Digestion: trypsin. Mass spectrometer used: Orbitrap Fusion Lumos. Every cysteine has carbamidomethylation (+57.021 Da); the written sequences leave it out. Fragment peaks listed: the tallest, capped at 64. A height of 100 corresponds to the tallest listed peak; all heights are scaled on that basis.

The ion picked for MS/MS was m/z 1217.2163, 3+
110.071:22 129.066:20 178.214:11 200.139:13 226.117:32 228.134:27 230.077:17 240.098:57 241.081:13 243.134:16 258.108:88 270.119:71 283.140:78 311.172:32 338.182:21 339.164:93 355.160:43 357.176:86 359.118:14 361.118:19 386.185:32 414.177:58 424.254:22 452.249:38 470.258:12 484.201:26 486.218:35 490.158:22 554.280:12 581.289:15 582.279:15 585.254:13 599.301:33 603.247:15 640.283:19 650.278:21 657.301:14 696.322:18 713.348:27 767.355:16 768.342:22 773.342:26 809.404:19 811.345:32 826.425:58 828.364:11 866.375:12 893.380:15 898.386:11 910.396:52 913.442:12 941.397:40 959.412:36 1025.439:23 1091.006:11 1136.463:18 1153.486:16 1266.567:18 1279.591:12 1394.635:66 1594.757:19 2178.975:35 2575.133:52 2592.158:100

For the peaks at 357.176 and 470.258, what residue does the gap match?
A residue mass of 113.084, that of leucine or isoleucine (L/I), matches the observed gap of 113.082.

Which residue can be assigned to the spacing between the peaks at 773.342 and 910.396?
Subtraction gives 137.054, which matches the residue mass of histidine (H) (137.059).

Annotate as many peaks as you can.
270.119 [y2 +HN], 773.342 [y7], 910.396 [y8 +H], 1153.486 [y10 +QD], 1266.567 [y11 +I], 1394.635 [y13 +GA], 1594.757 [y15 +TV], 2178.975 [y20], 2592.158 [y24], 258.108 [b2 +EQ], 357.176 [b3 +V], 470.258 [b4 +I], 599.301 [b5 +E], 828.364 [b7 +DN], 959.412 [b8 +M], 893.380 [y8-NH3], 1136.463 [y10-NH3], 2575.133 [y24-NH3], 240.098 [b2-H2O], 241.081 [b2-NH3], 339.164 [b3-H2O], 452.249 [b4-H2O], 581.289 [b5-H2O], 582.279 [b5-NH3], 696.322 [b6-H2O], 811.345 [b7-NH3], 941.397 [b8-H2O], 129.066 [int(GA)], 200.139 [int(QV-CO)], 226.117 [int(PQ)], 228.134 [int(QV)], 230.077 [int(DN)], 243.134 [int(IE)], 283.140 [int(PQG)], 355.160 [int(PEQ)], 359.118 [int(EDN)], 361.118 [int(DNM)], 414.177 [int(PQGM)], 484.201 [int(PEQE)], 490.158 [int(EDNM)], 585.254 [int(PEQET)], 110.071 [imm(H)]

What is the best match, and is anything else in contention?
EQVIEDNMVPQGMPEQETTVGAIQDHTESSVHN (near certain, 99%)

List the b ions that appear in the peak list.
b2, b3, b4, b5, b7 and b8.

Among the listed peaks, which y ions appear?
y2, y7, y8, y10, y11, y13, y15, y20 and y24.

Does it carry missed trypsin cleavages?
None were missed.

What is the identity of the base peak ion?
m/z 2592.158 = y24; the last 24 residues (PQGMPEQETTVGAIQDHTESSVHN), charge 1+.